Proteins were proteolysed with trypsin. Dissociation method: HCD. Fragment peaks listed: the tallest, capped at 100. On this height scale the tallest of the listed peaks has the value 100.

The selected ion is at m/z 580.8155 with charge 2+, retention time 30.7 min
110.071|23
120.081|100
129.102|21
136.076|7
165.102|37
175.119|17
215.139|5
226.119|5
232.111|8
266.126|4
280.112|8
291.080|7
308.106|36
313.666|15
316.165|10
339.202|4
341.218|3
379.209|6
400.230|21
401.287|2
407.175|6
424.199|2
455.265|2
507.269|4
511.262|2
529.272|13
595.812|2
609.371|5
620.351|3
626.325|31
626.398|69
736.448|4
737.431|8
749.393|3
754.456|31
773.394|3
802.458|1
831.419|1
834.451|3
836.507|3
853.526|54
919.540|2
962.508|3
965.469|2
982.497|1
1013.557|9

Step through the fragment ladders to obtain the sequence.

The precursor has m/z 580.8155 and charge 2+, which gives a neutral mass of 1159.616 Da.

Here is the y series, read from the C-terminus and starting from water plus a proton (19.018):
y1 175.119: +156.101 = R
y3 401.287: +226.168 = maybe L/I + L/I
y5 626.398: +225.111 = a gap consistent with P + Q
y6 754.456: +128.058 = Q
y7 853.526: +99.070 = V
y8 1013.557: +160.031 = C(+57.02)
Last y ion to MH+: 147.07 = F

Starting from a proton (1.007), the b series reads from the N-terminus:
b2 308.106: +307.099 = a gap consistent with C(+57.02) + F
b3 407.175: +99.069 = V

From these steps alone: FC[Carbamidomethyl]VQ(225.111 Da)(226.168 Da)R.

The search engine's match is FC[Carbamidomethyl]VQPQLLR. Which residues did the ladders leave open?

225.111: PQ, 225.111 by calculation
226.168: LL, 226.168 by calculation
Peptide mass: 1159.617 Da (calculated).

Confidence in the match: very strong
Annotated peaks:
ion	m/z
y(1)	175.119
y(3)	401.287
y(5)	626.398
y(6)	754.456
y(7)	853.526
y(8)	1013.557
b(2)	308.106
b(3)	407.175
y(5)-NH3	609.371
y(6)-NH3	737.431
a(2)	280.112
internal QP	226.119
internal PQL	339.202
F immonium	120.081